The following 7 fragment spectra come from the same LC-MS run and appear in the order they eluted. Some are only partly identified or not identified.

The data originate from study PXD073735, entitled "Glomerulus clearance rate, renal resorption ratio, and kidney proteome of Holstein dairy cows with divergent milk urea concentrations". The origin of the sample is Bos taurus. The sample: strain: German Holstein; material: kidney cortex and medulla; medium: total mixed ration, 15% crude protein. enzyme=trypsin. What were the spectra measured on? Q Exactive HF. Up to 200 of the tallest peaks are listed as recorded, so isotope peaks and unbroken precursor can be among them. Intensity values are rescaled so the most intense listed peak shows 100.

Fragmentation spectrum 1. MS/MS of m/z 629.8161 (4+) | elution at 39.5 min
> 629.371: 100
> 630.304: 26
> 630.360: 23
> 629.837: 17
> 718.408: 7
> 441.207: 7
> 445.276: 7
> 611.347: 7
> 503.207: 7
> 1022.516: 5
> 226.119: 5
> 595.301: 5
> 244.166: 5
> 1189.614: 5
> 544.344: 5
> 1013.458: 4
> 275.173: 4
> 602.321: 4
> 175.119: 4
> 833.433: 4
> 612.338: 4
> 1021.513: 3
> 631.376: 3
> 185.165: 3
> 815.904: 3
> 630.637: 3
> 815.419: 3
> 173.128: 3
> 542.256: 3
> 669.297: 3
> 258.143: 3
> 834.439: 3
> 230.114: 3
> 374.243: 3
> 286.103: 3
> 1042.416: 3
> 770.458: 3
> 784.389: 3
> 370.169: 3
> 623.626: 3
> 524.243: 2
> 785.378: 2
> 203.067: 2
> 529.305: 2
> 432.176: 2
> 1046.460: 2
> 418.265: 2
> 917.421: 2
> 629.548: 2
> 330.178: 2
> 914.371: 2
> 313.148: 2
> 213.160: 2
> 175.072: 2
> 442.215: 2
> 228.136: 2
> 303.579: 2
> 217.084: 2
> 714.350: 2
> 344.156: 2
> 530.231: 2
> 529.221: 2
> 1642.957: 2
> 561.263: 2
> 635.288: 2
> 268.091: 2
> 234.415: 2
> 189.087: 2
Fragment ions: {"275.17": "y2 +QK", "374.24": "y3 +V", "445.28": "y4 +A", "544.34": "y5 +V", "718.41": "y7 +SS", "833.43": "y8 +D", "1021.51": "y10 +ST", "1189.61": "y12 +PA", "595.30": "y12(2+)", "815.42": "y16(2+)", "203.07": "b2 +DS", "432.18": "b4 +TQ", "503.21": "b5 +A", "784.39": "b8 +PAI", "258.14": "y2-NH3", "286.10": "b3-H2O", "175.07": "a2", "344.16": "internal-QSQ", "441.21": "internal-PQSQ", "834.44": "y8 iso1", "1022.52": "y10 iso1"}
Likeliest peptide: DSTQAPAITPQSQPASTDSSVAVQK via the M+2 peak - 0.98

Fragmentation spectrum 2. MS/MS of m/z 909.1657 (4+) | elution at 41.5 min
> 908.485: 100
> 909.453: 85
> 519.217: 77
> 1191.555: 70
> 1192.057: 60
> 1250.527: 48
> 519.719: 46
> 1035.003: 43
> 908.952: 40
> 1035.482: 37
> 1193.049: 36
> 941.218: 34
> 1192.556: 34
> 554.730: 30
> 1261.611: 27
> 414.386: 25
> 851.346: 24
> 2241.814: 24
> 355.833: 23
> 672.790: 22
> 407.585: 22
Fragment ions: {"1035.48": "y10", "1035.00": "y19(2+)", "1191.56": "y22(2+) +PTD", "851.35": "b7", "519.22": "b9(2+) +EG", "554.73": "b10(2+) +A", "1250.53": "b12 +AA", "519.72": "b9(2+) iso1", "1192.06": "y22(2+) iso1", "1192.56": "y22(2+) iso2", "1193.05": "y22(2+) iso3"}
Likeliest peptide: HQQEQEAEGAAAPTDPEMVTLHPEPSSTM[Oxidation]GQVGR via the M+2 peak - 0.60

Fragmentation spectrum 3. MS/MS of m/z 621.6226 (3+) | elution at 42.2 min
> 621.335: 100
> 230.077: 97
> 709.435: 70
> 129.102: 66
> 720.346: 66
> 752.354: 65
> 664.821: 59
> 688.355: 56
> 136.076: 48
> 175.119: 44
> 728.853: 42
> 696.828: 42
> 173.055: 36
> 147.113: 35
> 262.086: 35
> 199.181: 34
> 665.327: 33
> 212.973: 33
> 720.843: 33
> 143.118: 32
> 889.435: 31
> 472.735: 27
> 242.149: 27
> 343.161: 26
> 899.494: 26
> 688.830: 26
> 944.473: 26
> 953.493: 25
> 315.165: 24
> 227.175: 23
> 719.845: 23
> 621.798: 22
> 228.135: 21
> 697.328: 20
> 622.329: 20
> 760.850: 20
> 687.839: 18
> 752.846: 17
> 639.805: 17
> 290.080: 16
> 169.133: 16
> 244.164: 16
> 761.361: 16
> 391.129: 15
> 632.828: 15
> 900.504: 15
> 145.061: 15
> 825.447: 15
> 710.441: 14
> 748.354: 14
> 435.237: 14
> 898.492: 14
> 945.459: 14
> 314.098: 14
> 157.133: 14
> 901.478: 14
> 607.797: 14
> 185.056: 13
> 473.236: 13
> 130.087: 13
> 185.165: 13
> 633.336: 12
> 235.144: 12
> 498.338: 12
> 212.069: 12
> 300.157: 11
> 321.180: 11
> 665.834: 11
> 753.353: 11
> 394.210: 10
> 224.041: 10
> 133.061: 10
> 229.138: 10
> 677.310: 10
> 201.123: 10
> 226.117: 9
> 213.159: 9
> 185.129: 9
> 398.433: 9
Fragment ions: {"175.12": "y1 +R", "889.44": "y7", "639.81": "y10(2+) +M[Oxidation]EL", "696.83": "y11(2+) +N", "760.85": "y12(2+) +Q", "173.06": "b2 +DG", "230.08": "b3 +G", "343.16": "b4 +L", "728.85": "y12-CH4SO(2+)", "212.07": "b3-H2O", "145.06": "a2", "315.17": "a4", "228.14": "internal-GGL", "391.13": "internal-NM[Oxidation]E", "697.33": "y11(2+) iso1"}
Likeliest peptide: DGGLQNM[Oxidation]ELHGM[Dioxidation]IMLR - 0.50 / DGGLQNM[Oxidation]ELHGMIM[Dioxidation]LR - 0.35
The peaks do not settle the modification site.

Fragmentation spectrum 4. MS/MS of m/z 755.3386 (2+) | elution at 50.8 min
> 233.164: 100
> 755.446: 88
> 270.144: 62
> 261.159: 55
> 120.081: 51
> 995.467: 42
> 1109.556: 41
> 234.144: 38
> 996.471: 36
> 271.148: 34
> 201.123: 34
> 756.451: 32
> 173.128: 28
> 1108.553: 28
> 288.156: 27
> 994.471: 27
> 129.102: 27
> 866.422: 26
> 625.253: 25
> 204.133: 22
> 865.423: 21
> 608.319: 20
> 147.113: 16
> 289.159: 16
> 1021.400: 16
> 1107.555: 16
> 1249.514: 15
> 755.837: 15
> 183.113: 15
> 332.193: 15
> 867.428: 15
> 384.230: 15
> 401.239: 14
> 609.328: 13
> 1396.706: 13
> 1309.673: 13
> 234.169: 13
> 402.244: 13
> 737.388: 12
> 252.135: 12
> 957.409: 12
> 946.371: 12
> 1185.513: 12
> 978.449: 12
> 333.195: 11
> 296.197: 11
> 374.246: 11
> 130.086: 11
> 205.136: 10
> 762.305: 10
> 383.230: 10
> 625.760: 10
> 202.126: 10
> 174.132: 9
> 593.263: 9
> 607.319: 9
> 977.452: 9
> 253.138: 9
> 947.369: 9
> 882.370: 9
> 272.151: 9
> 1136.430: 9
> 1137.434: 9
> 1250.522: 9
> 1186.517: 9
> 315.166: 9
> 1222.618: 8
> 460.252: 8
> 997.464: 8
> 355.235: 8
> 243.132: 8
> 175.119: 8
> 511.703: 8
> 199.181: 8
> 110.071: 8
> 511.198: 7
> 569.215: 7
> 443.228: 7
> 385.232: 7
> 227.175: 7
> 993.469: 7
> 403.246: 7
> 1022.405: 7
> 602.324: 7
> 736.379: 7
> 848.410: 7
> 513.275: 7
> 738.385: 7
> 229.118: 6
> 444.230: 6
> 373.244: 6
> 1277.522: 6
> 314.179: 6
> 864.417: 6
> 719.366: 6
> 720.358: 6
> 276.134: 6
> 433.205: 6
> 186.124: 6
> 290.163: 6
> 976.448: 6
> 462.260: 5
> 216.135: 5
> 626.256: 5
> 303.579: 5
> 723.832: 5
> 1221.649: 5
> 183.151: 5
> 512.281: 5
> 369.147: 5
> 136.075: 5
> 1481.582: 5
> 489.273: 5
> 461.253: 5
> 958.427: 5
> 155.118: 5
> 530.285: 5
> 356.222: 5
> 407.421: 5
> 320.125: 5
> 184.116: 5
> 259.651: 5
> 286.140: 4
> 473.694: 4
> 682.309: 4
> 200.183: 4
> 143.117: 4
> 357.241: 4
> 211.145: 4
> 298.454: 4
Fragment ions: {"147.11": "y1 +K", "234.14": "y2 +S", "625.25": "y5 +EM[Oxidation]D", "762.31": "y6 +H", "1021.40": "y8 +GW[Oxidation]", "511.20": "y8(2+)", "1136.43": "y9 +D", "1249.51": "y10 +L", "261.16": "b2 +FI", "374.25": "b3 +L", "489.27": "b4 +D", "129.10": "y1-H2O", "130.09": "y1-NH3", "216.14": "y2-H2O", "946.37": "y7-H2O", "473.69": "y7-H2O(2+)", "957.41": "y8-CH4SO", "1185.51": "y10-CH4SO", "233.16": "a2", "286.14": "internal-LDG", "110.07": "imm(H)", "120.08": "imm(F)", "234.17": "a2 iso1", "511.70": "y8(2+) iso1", "626.26": "y5 iso1", "947.37": "y7-H2O iso1", "1022.41": "y8 iso1", "1137.43": "y9 iso1", "1186.52": "y10-CH4SO iso1", "1250.52": "y10 iso1"}
Likeliest peptide: FILDGW[Oxidation]HEM[Oxidation]DSK - 0.75

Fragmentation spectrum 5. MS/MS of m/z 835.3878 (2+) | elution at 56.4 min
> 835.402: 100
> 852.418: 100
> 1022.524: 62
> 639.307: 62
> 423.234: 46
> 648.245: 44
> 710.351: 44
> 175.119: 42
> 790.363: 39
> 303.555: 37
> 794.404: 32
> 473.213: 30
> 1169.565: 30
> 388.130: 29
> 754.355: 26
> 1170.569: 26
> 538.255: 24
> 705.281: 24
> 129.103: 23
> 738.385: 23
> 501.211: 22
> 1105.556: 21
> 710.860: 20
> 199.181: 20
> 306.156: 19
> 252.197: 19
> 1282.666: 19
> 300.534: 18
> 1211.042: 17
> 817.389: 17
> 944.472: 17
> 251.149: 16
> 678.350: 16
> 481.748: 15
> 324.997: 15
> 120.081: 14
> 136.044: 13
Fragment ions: {"175.12": "y1 +R", "423.23": "y3 +FT", "538.26": "y4 +D", "639.31": "y5 +T", "738.39": "y6 +V", "852.42": "y7 +N", "1022.52": "y9 +GI", "1169.57": "y10 +M[Oxidation]", "1282.67": "y11 +L", "710.35": "y12(2+) +H", "388.13": "b3 +VC[Trioxidation]H", "501.21": "b4 +L", "648.25": "b5 +M[Oxidation]", "705.28": "b6 +G", "1105.56": "y10-CH4SO", "754.36": "b7-CH4SO", "473.21": "a4", "251.15": "internal-HL", "120.08": "imm(F)", "1170.57": "y10 iso1"}
Likeliest peptide: VC[Trioxidation]HLM[Oxidation]GINVTDFTR - 0.90

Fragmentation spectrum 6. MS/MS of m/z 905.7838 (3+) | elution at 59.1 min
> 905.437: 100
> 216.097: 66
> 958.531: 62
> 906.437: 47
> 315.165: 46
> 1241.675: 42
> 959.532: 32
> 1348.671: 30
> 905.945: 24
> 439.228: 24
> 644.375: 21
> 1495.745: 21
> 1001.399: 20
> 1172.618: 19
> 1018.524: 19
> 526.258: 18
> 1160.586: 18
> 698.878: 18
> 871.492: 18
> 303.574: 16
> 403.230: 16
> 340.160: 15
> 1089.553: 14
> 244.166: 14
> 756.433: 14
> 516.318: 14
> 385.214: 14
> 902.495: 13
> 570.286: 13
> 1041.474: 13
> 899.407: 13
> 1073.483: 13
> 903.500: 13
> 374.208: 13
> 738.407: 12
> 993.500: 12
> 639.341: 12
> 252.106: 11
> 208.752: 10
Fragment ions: {"403.23": "y3 +QQK", "516.32": "y4 +L", "644.38": "y5 +Q", "871.49": "y7 +NI", "958.53": "y8 +S", "698.88": "y13(2+)", "756.43": "b8", "526.26": "b6-H2O", "639.34": "b7-H2O", "738.41": "b8-H2O", "315.17": "internal-SNI", "340.16": "internal-PGAN", "439.23": "internal-PGANV", "959.53": "y8 iso1"}
Likeliest peptide: SNGTIALVDDSEDPGANVSNIQLQQK via the M+2 peak - 0.90

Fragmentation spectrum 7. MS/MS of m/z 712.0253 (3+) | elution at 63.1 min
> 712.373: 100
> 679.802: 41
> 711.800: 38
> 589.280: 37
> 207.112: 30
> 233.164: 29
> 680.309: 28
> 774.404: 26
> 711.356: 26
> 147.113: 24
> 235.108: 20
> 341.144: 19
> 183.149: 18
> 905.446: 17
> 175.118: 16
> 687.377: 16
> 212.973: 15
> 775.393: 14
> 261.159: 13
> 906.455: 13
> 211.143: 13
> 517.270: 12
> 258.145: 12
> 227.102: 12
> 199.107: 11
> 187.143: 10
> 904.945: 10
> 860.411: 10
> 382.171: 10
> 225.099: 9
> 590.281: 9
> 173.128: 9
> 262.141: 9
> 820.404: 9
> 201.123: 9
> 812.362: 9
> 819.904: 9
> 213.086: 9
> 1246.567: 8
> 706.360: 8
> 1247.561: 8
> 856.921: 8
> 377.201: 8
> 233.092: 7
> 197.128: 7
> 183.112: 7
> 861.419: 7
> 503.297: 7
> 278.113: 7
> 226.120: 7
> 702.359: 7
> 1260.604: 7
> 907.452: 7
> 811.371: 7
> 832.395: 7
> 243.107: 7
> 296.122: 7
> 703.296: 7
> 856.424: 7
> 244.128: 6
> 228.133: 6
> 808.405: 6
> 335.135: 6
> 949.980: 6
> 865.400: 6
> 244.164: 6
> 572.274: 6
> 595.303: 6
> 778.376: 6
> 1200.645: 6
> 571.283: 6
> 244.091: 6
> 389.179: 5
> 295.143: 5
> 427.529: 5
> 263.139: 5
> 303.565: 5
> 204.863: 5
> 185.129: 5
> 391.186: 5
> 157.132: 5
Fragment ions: {"147.11": "y1 +K", "517.27": "y5", "687.38": "y7 +GI", "774.40": "y8 +S", "1260.60": "y12", "819.90": "y16(2+)", "949.98": "y18(2+) +FI", "235.11": "b2 +SF", "382.17": "b3 +F", "1246.57": "b11", "258.15": "y2-NH3", "775.39": "y15-H2O(2+)", "856.92": "b16-H2O(2+)", "207.11": "a2", "243.11": "internal-NGA", "820.40": "y16(2+) iso1", "1247.56": "b11 iso1"}
Likeliest peptide: SFFIALGHDEEISGINGAQK via the M+1 peak - 0.90